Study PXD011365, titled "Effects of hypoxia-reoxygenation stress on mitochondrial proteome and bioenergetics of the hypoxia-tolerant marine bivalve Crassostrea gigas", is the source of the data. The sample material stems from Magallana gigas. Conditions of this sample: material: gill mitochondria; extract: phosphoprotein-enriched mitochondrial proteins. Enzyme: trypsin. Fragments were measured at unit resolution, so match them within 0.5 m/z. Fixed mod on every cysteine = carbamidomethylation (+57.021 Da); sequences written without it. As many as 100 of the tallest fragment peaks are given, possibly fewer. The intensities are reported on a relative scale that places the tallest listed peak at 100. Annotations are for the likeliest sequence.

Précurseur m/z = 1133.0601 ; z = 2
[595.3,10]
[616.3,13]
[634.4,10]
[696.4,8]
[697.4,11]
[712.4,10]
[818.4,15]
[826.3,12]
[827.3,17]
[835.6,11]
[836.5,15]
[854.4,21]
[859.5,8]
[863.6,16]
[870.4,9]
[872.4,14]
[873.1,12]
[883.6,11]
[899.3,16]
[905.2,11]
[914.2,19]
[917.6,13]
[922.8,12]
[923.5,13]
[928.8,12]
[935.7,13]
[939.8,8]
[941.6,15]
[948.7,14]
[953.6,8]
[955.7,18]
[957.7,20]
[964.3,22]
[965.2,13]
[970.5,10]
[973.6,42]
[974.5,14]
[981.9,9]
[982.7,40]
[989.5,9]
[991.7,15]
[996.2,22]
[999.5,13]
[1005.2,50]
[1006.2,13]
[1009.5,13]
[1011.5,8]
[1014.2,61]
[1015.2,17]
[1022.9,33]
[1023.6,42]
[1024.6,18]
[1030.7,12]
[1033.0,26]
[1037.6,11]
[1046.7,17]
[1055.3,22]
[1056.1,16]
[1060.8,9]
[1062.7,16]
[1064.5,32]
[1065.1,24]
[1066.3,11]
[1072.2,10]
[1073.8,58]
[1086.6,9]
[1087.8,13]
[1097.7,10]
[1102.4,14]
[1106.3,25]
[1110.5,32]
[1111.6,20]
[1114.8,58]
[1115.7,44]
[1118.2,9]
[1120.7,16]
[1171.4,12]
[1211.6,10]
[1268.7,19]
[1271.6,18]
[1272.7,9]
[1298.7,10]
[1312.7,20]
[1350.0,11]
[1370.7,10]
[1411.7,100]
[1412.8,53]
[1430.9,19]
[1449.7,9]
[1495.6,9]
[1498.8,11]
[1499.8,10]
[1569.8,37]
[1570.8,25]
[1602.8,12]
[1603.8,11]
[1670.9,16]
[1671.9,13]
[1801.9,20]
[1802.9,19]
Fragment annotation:
y6: 595.3
y7: 696.4
y9: 854.4
y10: 953.6
y16: 1602.8
y17(2+): 883.6
y19(2+): 982.7
y20(2+): 1033.0
b12: 1312.7
b13: 1411.7
b14: 1498.8
b15: 1569.8
b16: 1670.9
b17: 1801.9
b21(2+): 1073.8
b19(2+) or y19-H2O(2+): 973.6
b13 iso1: 1412.8
b14 iso1: 1499.8
b15 iso1: 1570.8
y16 iso1: 1603.8
b16 iso1: 1671.9
b17 iso1: 1802.9
ID: LSTPTYGDLNHLVSATMSGVTT
How sure: 99%
Calculated monoisotopic mass: 2264.0995 Da; Mass error: +2.7 ppm; Bond coverage: 11 of 21; Source protein: Tubulin beta chain (CGI_10010163, K1PN21); Residues: 217-238; Taxon: Magallana gigas; Neutral mass: 2264.106 Da; Order not shown by the fragments: L1-S2, P4-T5, G7-L12, S18-T21